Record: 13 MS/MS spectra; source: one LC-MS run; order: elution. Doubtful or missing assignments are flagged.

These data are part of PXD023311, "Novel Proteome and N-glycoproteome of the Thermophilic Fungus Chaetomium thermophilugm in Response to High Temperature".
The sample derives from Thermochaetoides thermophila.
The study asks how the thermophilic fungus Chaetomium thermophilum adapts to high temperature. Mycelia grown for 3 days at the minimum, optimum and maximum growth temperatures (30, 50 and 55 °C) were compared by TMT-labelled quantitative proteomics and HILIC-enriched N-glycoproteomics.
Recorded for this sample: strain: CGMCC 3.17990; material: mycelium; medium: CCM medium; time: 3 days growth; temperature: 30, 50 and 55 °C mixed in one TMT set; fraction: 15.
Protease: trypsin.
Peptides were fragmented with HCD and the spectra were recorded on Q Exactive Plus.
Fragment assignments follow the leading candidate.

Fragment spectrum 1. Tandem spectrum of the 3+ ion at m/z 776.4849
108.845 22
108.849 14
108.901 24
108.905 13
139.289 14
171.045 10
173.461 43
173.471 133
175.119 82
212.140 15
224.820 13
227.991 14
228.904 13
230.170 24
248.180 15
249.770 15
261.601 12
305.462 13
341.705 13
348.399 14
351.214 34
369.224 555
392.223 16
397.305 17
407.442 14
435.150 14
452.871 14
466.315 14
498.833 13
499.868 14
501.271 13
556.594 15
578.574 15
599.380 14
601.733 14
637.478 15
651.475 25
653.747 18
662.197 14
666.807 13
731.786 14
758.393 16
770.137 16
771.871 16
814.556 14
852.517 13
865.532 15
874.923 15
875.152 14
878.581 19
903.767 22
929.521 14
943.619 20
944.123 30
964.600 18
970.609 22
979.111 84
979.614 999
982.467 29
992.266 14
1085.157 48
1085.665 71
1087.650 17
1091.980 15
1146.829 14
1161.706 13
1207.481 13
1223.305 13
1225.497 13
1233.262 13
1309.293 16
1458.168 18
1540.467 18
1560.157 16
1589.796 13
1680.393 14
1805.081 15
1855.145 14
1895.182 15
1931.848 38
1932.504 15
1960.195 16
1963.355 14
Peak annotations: y1 (175.119), cleaved tag (230.170), y3-H2O (351.214), y3 (369.224), b3 2+ (651.475), b6 2+ (814.556), b7 2+ (878.581), b9-H2O 2+ (970.609), b9 2+ (979.614)
Top candidate: [+229.1629]-K[+229.1629]K[+229.1629]K[+229.1629]PTQQSDPPR as its M+1 isotope
Assignment confidence: 0.50
Other candidates: none

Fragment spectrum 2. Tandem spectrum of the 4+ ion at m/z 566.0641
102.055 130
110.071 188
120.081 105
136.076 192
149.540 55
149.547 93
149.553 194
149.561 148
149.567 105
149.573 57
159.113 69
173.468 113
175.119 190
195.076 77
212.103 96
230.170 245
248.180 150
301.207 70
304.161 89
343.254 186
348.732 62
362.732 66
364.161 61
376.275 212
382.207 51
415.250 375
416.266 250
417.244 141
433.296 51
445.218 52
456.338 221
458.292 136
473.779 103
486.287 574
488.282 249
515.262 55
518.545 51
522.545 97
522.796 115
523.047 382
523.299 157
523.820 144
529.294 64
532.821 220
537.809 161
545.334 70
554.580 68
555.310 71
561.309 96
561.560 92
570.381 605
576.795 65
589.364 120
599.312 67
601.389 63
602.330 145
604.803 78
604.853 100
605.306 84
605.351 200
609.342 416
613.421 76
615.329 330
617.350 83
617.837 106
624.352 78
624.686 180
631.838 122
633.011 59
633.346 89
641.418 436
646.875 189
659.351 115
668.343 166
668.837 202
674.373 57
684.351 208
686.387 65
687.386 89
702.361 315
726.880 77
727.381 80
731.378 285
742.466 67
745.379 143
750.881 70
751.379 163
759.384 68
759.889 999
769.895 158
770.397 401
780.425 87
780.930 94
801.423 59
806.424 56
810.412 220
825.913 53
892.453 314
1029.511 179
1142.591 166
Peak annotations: immonium E (102.055), y1 (175.119), cleaved tag (230.170), y2 (304.161), b1 (343.254), y5 2+ (416.266), y3 (417.244), b2 (456.338), y6 2+ (473.779), y7-NH3 2+ (529.294), y7 2+ (537.809), parent-H2O 4+ (561.309), parent-NH3 4+ (561.560), b3 (570.381), y8 2+ (602.330), a4 (613.421), b4 (641.418), y9 2+ (659.351), y11 2+ (731.378), b5 (742.466), y12-H2O 2+ (750.881), y12-NH3 2+ (751.379), y12 2+ (759.889), y13 2+ (810.412)
Top candidate: [+229.1629]-LINATGGSNEQDGK[+229.1629]LER as its M+1 isotope
Assignment confidence: 0.99
Other candidates: none

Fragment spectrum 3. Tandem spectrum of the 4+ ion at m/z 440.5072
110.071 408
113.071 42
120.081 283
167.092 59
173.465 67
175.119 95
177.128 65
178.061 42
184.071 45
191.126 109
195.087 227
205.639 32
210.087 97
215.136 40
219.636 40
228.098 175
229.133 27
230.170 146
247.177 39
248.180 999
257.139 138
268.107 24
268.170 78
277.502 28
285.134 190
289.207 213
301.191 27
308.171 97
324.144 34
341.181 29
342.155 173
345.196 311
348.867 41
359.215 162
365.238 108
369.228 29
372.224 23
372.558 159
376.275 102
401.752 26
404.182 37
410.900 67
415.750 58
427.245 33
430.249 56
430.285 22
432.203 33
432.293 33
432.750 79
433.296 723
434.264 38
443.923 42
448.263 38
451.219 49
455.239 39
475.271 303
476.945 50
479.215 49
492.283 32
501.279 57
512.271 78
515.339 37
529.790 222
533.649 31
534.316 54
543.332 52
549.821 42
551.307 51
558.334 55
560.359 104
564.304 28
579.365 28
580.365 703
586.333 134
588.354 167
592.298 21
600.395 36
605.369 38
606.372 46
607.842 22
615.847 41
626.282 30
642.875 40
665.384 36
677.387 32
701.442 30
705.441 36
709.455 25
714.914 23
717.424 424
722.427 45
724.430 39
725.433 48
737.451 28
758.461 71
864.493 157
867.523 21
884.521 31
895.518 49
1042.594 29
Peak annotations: none made
Top candidate: no confident match

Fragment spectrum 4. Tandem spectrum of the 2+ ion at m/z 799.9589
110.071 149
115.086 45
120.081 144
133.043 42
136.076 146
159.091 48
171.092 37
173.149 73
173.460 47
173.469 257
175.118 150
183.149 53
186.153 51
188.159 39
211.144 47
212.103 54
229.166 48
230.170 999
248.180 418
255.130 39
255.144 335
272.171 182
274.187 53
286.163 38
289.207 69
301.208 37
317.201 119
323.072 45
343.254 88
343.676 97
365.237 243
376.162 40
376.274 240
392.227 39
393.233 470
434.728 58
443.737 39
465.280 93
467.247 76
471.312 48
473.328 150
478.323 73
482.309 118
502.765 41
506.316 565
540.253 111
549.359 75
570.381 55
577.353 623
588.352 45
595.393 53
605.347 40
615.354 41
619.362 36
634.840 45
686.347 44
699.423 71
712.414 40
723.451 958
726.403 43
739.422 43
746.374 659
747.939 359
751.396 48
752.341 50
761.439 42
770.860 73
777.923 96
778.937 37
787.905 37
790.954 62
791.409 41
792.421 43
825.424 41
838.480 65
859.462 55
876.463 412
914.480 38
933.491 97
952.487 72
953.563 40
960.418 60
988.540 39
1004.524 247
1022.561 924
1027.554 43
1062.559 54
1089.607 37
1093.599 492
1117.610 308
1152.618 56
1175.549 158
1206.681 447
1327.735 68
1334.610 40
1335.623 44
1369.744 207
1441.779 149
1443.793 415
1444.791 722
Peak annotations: immonium Y (136.076), y1 (175.118), internal LP-CO (183.149), internal LP (211.144), cleaved tag (230.170), y2-NH3 (255.144), y2 (272.171), a1 (365.237), b1 (393.233), y4-NH3 (465.280), a2 (478.323), y4 (482.309), b2 (506.316), a3 (549.359), b3 (577.353), y5 (595.393), y7 (723.451), b5 (761.439), parent-H2O 2+ (790.954), y8 (838.480), b6 (876.463), b7 (933.491), b8 (1004.524), y10 (1022.561), a9 (1089.607), y11 (1093.599), b9 (1117.610), y12 (1206.681), b11 (1327.735)
Top candidate: [+229.1629]-YLAPSDGALPLPR
Assignment confidence: 0.99
Other candidates: none

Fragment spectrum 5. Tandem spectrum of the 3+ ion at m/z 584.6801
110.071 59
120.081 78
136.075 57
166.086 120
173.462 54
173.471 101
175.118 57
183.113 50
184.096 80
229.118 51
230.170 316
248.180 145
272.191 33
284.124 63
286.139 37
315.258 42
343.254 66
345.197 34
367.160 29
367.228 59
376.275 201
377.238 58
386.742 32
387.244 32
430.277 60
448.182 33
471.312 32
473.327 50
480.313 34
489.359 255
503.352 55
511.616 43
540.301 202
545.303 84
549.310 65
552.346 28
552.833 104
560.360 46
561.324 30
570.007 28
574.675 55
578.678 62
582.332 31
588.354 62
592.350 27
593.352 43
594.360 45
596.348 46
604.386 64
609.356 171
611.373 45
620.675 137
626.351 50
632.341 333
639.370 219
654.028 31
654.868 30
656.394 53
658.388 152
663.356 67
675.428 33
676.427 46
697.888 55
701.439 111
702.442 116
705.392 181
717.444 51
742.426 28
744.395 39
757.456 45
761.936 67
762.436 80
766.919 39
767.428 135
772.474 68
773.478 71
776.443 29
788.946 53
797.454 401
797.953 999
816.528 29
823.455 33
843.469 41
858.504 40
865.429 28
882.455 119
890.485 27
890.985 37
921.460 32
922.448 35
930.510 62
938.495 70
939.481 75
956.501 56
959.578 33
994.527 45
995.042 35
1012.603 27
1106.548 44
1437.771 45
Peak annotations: none made
Top candidate: unknown

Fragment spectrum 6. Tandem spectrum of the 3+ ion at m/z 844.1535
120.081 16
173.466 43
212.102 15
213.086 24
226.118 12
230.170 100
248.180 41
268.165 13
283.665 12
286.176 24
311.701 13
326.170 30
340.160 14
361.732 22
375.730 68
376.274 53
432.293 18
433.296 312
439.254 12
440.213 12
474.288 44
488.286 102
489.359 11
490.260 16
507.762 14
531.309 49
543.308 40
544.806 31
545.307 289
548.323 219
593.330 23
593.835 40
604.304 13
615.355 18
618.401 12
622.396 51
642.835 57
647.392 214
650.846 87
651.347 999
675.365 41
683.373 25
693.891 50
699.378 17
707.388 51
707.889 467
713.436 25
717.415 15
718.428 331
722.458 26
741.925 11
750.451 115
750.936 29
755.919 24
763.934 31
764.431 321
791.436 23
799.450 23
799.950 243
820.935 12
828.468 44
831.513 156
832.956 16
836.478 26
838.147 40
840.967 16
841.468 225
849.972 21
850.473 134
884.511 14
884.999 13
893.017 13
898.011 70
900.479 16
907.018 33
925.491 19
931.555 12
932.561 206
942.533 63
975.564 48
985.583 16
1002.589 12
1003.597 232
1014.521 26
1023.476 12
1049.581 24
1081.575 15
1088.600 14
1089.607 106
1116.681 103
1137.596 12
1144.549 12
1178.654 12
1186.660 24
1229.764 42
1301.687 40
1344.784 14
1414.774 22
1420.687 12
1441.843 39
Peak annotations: cleaved tag (230.170), internal IAT-H2O (268.165), internal IAT (286.176), internal PDI (326.170), internal PQN (340.160), y1 (376.274), y2 (433.296), internal PDII (439.254), internal NPDI (440.213), y3 (548.323), y4 (647.392), y5 (718.428), y6 (831.513), y7 (932.561), y8-H2O (985.583), y8 (1003.597), y9 (1116.681), y10 (1229.764), y11 (1344.784), y12 (1441.843)
Top candidate: [+229.1629]-ARYQPQNPDIIATLAVDGK[+229.1629] as its M+2 isotope
Assignment confidence: 0.85
Other candidates: none

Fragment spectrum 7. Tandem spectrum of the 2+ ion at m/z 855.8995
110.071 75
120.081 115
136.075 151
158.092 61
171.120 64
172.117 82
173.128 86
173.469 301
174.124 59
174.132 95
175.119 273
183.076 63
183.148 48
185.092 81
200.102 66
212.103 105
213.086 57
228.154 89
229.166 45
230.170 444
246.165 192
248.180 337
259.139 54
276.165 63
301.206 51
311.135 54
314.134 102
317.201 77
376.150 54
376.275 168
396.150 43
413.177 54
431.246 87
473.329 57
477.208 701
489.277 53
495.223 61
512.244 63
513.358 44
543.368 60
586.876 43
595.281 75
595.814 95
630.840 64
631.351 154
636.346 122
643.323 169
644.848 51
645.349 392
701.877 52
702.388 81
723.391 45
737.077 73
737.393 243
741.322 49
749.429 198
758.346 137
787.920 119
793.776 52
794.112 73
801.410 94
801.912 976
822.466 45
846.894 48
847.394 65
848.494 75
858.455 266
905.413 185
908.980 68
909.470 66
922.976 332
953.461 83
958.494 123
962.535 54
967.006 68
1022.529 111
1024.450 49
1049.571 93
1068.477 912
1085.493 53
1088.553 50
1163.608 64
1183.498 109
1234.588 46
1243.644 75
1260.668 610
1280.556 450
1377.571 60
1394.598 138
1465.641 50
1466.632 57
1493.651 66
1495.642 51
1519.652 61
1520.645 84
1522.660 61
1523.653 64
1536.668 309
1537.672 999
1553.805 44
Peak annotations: immonium F (120.081), immonium Y (136.075), y1-NH3 (158.092), y1 (175.119), cleaved tag (230.170), y2-NH3 (259.139), y2 (276.165), b1 (317.201), internal PDY (376.150), b2 (431.246), y3-NH3 (477.208), y4 (595.281), b4 (643.323), y5-NH3 (741.322), y5 (758.346), parent-H2O 2+ (846.894), parent-NH3 2+ (847.394), y6 (905.413), b6 (953.461), y7 (1068.477), y8 (1183.498), y9 (1280.556), y10-NH3 (1377.571), y10 (1394.598), b10-NH3 (1519.652), b10-NH3 M+1 (1520.645), b10 (1536.668)
Top candidate: [+229.1629]-SNPDYFYTW[+31.9898]TR
Assignment confidence: 0.90
Other candidates: none

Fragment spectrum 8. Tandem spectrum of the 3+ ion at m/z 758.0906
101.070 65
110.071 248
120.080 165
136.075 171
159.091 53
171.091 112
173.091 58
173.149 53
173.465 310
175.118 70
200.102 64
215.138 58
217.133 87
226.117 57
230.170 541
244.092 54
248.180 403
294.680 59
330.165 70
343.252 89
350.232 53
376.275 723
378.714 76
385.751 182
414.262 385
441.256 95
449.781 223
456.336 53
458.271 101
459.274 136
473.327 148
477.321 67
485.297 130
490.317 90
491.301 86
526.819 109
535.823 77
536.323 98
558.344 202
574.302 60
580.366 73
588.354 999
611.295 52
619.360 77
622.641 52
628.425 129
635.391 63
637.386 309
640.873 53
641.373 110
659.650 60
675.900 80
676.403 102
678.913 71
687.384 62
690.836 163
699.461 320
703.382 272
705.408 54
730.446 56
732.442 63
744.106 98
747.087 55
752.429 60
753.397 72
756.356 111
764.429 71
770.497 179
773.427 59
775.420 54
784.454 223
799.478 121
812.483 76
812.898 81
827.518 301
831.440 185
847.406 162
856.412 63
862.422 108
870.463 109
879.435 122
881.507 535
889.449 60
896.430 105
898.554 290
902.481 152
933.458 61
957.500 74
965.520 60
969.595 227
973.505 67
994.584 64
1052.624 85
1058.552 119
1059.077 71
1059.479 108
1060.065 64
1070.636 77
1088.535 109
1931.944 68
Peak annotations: immonium Q (101.070), internal AAG (200.102), cleaved tag (230.170), y3 2+ (294.680), internal TLD (330.165), b1 (343.252), y1 (376.275), b2 (456.336), y2 (491.301), y3 (588.354), b4 (628.425), b5 (699.461), y4 (703.382), b6 (770.497), b7 (827.518), y5 (831.440), b8 (898.554), y6 (902.481), b9 (969.595), y7 (973.505), b10-H2O (1052.624), b10 (1070.636), y8 (1088.535)
Top candidate: [+229.1629]-ILTAAAGAATLDAAQDPDK[+229.1629] as its M+1 isotope
Assignment confidence: 0.99
Other candidates: none

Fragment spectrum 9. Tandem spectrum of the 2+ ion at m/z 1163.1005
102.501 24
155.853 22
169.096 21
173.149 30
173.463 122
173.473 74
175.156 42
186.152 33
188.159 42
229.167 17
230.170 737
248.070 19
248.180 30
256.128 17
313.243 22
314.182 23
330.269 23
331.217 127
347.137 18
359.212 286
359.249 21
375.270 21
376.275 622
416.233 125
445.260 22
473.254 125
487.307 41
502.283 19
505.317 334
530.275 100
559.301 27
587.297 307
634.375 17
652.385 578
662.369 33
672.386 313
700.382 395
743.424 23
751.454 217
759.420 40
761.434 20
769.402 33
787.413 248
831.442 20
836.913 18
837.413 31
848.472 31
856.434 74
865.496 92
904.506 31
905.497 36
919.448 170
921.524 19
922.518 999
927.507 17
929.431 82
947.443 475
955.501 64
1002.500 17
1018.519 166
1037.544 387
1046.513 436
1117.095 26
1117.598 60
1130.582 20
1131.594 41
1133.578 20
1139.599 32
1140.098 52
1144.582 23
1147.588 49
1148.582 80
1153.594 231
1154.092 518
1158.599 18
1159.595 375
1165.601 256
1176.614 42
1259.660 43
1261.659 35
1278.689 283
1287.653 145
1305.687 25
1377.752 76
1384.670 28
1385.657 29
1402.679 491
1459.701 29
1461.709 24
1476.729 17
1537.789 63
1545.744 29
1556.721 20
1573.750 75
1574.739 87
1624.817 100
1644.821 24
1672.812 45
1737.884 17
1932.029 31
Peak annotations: cleaved tag (230.170), internal SC[+57.0215] (248.070), a1 (331.217), internal SC[+57.0215]V (347.137), b1 (359.212), y1-NH3 (359.249), y1 (376.275), b2 (416.233), a3 (445.260), b3 (473.254), y2-H2O (487.307), a4 (502.283), y2 (505.317), b4 (530.275), a5 (559.301), b5 (587.297), y3-H2O (634.375), y3 (652.385), a6 (672.386), b6 (700.382), y4 (751.454), a7 (759.420), y11 2+ (769.402), b7 (787.413), y5-NH3 (848.472), y5 (865.496), y6-H2O (904.506), y6-NH3 (905.497), a8 (919.448), y6 (922.518), b8-H2O (929.431), b8 (947.443), a9 (1018.519), y7 (1037.544), b9 (1046.513), a10 (1131.594), y8-H2O (1147.588), y8-NH3 (1148.582), parent-H2O 2+ (1153.594), parent-NH3 2+ (1154.092), b10 (1159.595), y8 (1165.601), a11 (1259.660), y9-NH3 (1261.659), y9 (1278.689), b11 (1287.653), y10 (1377.752), b12-H2O (1384.670), b12-NH3 (1385.657), b12 (1402.679), b13 (1459.701), y11 (1537.789), a14 (1545.744), b14-NH3 (1556.721), b14 (1573.750), y12 (1624.817), a15 (1644.821), b15 (1672.812)
Top candidate: [+229.1629]-EGGGGISC[+57.0215]VLQDGNVFEK[+229.1629] as its M+1 isotope
Assignment confidence: 0.99
Other candidates: none

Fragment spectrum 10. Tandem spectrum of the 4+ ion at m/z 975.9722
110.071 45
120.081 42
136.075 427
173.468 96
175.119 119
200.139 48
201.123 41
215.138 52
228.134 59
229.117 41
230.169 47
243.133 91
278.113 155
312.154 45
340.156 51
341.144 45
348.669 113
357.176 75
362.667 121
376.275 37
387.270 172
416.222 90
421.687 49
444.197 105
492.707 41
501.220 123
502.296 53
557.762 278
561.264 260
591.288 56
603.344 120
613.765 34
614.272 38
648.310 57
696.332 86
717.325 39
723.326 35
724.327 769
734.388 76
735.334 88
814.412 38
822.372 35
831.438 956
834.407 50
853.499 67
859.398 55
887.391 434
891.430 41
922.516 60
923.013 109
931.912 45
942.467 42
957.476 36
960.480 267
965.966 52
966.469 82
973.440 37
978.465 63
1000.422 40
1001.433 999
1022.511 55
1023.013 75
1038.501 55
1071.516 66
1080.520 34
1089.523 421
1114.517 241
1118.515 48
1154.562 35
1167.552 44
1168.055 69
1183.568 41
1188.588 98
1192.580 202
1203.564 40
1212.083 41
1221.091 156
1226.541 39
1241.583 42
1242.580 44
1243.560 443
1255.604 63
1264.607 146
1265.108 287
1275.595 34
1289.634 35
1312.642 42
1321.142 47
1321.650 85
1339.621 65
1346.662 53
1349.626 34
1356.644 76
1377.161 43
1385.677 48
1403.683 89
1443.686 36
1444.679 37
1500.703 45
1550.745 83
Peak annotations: immonium H (110.071), immonium F (120.081), immonium Y (136.075), y1 (175.119), internal NI-CO (200.139), internal IS (201.123), internal IE-CO (215.138), internal NI (228.134), internal DL (229.117), cleaved tag (230.169), internal IE (243.133), internal NY (278.113), internal NIE (357.176), y3 (387.270), y7 2+ (416.222), y4 (502.296), b3 (561.264), y5 (603.344), a4 (696.332), b4 (724.327), y6 (734.388), y7-NH3 (814.412), y7 (831.438), a5 (859.398), b5 (887.391), y8-H2O (942.467), y8 (960.480), y18 2+ (965.966), y18 2+ M+1 (966.469), a6 (973.440), b6 (1001.433), y19 2+ (1022.511), y19 2+ M+1 (1023.013), y9-H2O (1071.516), y9 (1089.523), b7 (1114.517), y10 (1188.588), b8-NH3 (1226.541), b8 (1243.560), y11 (1289.634), b9-NH3 (1339.621), y12 (1346.662), b9 (1356.644), y13-H2O (1385.677), y13 (1403.683), b10 (1443.686), b10 M+1 (1444.679), b11 (1500.703), y14 (1550.745)
Top candidate: [+229.1629]-GC[+57.0215]NYYNIEISGP[+15.9949]GADLHSGVFGGTVEEPMTDLVR as its M+1 isotope
Assignment confidence: 0.90
Other candidates: none

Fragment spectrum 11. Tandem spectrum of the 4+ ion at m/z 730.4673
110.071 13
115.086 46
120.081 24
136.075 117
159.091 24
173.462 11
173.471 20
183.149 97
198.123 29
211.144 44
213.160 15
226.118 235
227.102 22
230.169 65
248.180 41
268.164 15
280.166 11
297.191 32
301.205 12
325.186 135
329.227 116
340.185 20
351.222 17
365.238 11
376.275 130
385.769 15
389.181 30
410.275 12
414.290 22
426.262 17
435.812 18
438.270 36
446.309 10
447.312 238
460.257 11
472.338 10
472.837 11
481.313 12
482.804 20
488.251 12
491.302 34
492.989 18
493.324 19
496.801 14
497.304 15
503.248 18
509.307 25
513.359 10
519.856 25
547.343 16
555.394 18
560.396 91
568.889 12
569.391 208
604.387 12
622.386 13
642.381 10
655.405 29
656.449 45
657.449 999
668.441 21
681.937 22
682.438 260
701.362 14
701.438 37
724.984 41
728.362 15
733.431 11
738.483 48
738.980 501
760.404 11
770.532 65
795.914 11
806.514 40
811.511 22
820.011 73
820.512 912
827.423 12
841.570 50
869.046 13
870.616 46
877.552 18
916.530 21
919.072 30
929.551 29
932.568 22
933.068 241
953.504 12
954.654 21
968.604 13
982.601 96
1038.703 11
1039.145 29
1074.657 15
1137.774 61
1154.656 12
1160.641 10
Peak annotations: immonium Y (136.075), internal IP-CO (183.149), internal PQ-CO (198.123), internal IP (211.144), internal LV (213.160), internal PQ (226.118), internal PE (227.102), cleaved tag (230.169), internal PAV (268.164), b1 (301.205), internal PQV (325.186), y4 2+ (329.227), internal PEI (340.185), y1 (376.275), y5 2+ (385.769), internal YPQ (389.181), b2 (414.290), b4 2+ (435.812), internal PQVL (438.270), y2 (447.312), internal YPQV (488.251), internal PEIY (503.248), internal PQVLA (509.307), b3 (513.359), b6 2+ (519.856), y3 (560.396), b7 2+ (569.391), y4 (657.449), b9 2+ (682.438), internal PEIYPQ (728.362), b10 2+ (738.980), y5 (770.532), b11-H2O 2+ (811.511), b11 2+ (820.512), y6 (841.570), b12 2+ (869.046), b4 (870.616), b13 2+ (933.068), y7 (954.654), b14 2+ (982.601), b6 (1038.703), b15 2+ (1039.145), b16 2+ (1074.657), b7 (1137.774)
Top candidate: [+229.1629]-ALVK[+229.1629]PAVPEIYPQVLAIPIAK[+229.1629] as its M+1 isotope
Assignment confidence: 0.99
Other candidates: none

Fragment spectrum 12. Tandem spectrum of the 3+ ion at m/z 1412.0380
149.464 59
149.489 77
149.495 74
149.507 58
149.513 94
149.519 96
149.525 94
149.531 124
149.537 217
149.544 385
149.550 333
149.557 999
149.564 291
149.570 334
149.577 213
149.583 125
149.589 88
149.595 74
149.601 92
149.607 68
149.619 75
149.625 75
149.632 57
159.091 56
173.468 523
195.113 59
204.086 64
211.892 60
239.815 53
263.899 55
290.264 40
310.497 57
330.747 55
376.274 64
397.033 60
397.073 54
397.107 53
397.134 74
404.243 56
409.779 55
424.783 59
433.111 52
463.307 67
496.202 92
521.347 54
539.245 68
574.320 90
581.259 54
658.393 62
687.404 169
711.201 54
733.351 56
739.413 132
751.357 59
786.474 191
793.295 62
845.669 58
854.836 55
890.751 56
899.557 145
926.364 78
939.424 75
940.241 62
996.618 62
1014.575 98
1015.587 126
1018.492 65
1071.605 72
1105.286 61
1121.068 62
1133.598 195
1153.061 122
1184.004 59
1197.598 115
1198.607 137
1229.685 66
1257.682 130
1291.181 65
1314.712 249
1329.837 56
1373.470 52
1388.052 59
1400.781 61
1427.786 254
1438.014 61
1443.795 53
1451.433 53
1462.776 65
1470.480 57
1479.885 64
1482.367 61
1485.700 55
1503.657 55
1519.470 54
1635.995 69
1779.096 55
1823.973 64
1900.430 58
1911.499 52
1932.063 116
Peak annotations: immonium W (159.091), y1 (376.274), y2 (463.307), b3 (574.320), b4 (687.404), y4 (739.413), b5 (786.474), b6 (899.557), b7 (1014.575), b7 M+1 (1015.587), b8 (1071.605), y20-CH4SO 2+ (1121.068), y8-CH4SO (1133.598), y20 2+ (1153.061), y8 (1197.598), y8 M+1 (1198.607), a9 (1229.685), b9 (1257.682), b10 (1314.712), b11 (1427.786)
Top candidate: [+229.1629]-AC[+57.0215]LIVIDGWGIPSETSPPEGDAIAAANTPVM[+15.9949]DEFSK[+229.1629] as its M+1 isotope
Assignment confidence: 0.85
Other candidates: none

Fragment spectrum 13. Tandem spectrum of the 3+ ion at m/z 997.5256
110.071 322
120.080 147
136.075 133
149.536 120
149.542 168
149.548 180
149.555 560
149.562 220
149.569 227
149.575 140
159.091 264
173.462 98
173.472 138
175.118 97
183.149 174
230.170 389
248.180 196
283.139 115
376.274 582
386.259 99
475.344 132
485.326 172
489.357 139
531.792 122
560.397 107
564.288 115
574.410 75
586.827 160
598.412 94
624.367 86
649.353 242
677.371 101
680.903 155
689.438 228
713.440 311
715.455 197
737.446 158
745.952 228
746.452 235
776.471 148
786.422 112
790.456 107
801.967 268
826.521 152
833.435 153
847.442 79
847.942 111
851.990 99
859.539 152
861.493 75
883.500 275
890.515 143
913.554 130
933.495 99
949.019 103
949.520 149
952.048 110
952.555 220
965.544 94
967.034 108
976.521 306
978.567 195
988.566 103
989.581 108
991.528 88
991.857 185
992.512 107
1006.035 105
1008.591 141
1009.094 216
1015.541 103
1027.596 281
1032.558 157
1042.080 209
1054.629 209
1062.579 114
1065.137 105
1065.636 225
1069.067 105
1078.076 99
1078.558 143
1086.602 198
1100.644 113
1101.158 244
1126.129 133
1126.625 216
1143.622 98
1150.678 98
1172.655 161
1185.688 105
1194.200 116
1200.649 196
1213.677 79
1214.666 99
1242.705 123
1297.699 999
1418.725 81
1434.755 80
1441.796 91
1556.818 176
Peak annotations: immonium H (110.071), immonium F (120.080), immonium W (159.091), y1 (175.118), cleaved tag (230.170), internal GPQ (283.139), b2 (386.259), b3 (485.326), y5 (564.288), b4 (598.412), y13 2+ (649.353), y6 (677.371), b5 (713.440), y7 (790.456), b6 (826.521), b13 2+ (847.442), b13 2+ M+1 (847.942), y8 (861.493), b7 (913.554), parent-H2O 3+ (991.528), parent-NH3 3+ (991.857), b17-H2O 2+ (992.512), b8 (1027.596), y10 (1086.602), y11 (1143.622), a9 (1185.688), y12 (1200.649), b9 (1213.677), y13 (1297.699), y14 (1434.755), b11 (1441.796), b12 (1556.818)
Top candidate: [+229.1629]-GVVLDLSNWLN[+0.9840]DHPGGPQALINFAGR
Assignment confidence: 0.95
Other candidates: none